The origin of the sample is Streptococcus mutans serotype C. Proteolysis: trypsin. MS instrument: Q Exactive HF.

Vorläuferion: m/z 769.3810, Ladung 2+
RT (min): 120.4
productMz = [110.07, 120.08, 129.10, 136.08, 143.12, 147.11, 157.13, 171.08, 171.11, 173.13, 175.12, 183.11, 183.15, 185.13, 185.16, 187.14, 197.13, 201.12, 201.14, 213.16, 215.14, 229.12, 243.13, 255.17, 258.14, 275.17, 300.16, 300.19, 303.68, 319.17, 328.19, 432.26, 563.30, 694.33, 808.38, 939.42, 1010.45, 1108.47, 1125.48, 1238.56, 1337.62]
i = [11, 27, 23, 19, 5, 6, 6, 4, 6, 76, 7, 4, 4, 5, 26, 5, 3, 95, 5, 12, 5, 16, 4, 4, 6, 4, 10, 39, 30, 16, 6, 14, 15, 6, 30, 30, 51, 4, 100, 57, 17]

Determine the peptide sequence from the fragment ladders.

Precursor m/z 769.3810 at 2+ works out to 1536.747 Da neutral mass.

We read the y series from the C-terminus, starting from water plus a proton (19.018):
y1 175.12: +156.10 = R
y3 319.17: +144.05 = a mass that would fit G + S
y4 432.26: +113.09 = L/I
y5 563.30: +131.04 = M
y6 694.33: +131.03 = M
y7 808.38: +114.05 = N
y8 939.42: +131.04 = M
y9 1010.45: +71.03 = A
y10 1125.48: +115.03 = D
y11 1238.56: +113.08 = L/I
y12 1337.62: +99.06 = V
Final y -> MH+: 200.13 = a mass that would fit L/I + S, or T + V

b ladder, read from the N-terminal end, beginning with a proton (1.007):
b2 201.12: +200.11 = a mass that would fit L/I + S, or T + V
b3 300.19: +99.07 = V

These steps get as far as <gap 200.11>VLDAMNMML<gap 144.05>R, leaving the gaps open. I and L are not distinguished.

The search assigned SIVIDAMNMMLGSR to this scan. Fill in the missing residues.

200.11: SI, 200.116 by calculation
144.05: GS, 144.053 by calculation
Its calculated mass is 1536.746 Da, and the precursor gives 1536.747.

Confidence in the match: 0.99
Assigned peaks: 1125.48 [y10], 201.12 [b2], 173.13 [a2], 1238.56 [y11], 1010.45 [y9], 300.19 [b3], 939.42 [y8], 808.38 [y7], 185.16 [internal IV-CO], 1337.62 [y12], 229.12 [internal ID], 319.17 [y3], 563.30 [y5], 432.26 [y4], 213.16 [internal IV], 300.16 [internal IDA], 175.12 [y1], 328.19 [internal VID], 171.11 [internal LG], 258.14 [internal LGS], 694.33 [y6], 143.12 [internal LG-CO], 1108.47 [y10-NH3], 183.11 [b2-H2O]